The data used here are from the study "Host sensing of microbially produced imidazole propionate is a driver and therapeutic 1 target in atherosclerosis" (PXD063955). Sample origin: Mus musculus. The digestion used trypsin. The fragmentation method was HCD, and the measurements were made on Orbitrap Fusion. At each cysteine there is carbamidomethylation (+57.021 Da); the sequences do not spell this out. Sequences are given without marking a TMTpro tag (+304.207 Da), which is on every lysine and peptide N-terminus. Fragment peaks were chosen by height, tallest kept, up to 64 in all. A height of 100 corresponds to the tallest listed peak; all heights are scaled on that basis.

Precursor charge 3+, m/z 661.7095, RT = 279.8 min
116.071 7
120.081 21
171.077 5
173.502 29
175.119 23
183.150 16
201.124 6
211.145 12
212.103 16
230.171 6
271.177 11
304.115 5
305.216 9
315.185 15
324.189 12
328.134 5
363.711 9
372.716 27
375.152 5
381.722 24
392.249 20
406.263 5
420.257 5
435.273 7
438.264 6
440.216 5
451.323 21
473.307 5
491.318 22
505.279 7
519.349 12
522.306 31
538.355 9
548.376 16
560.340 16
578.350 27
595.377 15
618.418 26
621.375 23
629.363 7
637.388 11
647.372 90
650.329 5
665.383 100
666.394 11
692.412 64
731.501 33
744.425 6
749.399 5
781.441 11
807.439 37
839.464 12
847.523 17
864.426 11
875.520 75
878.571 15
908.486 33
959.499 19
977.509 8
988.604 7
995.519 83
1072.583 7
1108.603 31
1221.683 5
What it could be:
- SVSSPLLSTDAVSFLR (very high)
Modified residues: only the fixed ones
Elemental formula: C82[13C]7H148N20[15N]2O28
Calculated monoisotopic mass: 1982.1009 Da
Mass error: +2.9 ppm
Share of listed intensity explained: 67%
Bond coverage: 14 of 15
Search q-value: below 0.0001
Protein match: Epidermal growth factor receptor kinase substrate 8-like protein 2 (Eps8l2, Q99K30)
Protein's organism: Mus musculus
Measured neutral mass: 1982.107 Da
Peak assignments:
116.071 7 ?
120.081 21 imm F
171.077 5 ?
173.502 29 ?
175.119 23 y1+
183.150 16 int. PL-CO
201.124 6 int. LS
211.145 12 int. PL
212.103 16 ?
230.171 6 ?
271.177 11 y2-NH3+
304.115 5 int. STD
305.216 9 intact tag
315.185 15 ?
324.189 12 ?
328.134 5 ?
363.711 9 ?
372.716 27 ?
375.152 5 int. STDA
381.722 24 ?
392.249 20 b1+
406.263 5 ?
420.257 5 ?
435.273 7 y3+
438.264 6 ?
440.216 5 ?
451.323 21 ?
473.307 5 b2-H2O+
491.318 22 b2+
505.279 7 y4-NH3+
519.349 12 ?
522.306 31 y4+
538.355 9 ?
548.376 16 ?
560.340 16 b3-H2O+
578.350 27 b3+
595.377 15 ?
618.418 26 ?
621.375 23 y5+
629.363 7 ?
637.388 11 a4+
647.372 90 b4-H2O+
650.329 5 ?
665.383 100 b4+
666.394 11 ?
692.412 64 y6+
731.501 33 ?
744.425 6 b5-H2O+
749.399 5 ?
781.441 11 ?
807.439 37 y7+
839.464 12 ?
847.523 17 a6+
864.426 11 ?
875.520 75 b6+
878.571 15 ?
908.486 33 y8+
959.499 19 ?
977.509 8 y9-H2O+
988.604 7 b7+
995.519 83 y9+
1072.583 7 ?
1108.603 31 y10+
1221.683 5 y11+